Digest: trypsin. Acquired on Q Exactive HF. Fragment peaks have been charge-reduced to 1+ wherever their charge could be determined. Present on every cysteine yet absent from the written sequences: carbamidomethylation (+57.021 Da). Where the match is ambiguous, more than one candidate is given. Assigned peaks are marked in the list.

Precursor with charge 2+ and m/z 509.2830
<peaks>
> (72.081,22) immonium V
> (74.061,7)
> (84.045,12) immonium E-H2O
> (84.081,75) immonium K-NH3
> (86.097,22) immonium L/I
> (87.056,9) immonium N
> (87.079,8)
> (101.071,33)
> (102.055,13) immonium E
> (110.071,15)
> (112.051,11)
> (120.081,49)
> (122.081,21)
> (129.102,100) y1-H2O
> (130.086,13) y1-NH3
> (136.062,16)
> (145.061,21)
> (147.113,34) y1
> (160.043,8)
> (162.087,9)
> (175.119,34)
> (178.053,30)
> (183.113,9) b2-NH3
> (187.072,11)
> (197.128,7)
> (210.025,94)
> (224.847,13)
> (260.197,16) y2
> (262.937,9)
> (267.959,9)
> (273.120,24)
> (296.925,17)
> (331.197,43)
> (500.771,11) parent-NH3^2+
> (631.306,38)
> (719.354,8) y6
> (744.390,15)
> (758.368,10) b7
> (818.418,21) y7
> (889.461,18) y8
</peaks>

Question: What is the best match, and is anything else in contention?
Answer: KAVSNEELK
Est. probability: 99%

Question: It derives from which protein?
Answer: Alanine--tRNA ligase, mitochondrial (ALA1, P40825, Saccharomyces cerevisiae), residues 663 to 671.

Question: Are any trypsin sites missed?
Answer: Missed sites: 1, after K1.

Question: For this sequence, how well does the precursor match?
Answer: Computed m/z 509.2824, giving +1.2 ppm error.

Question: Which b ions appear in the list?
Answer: b7.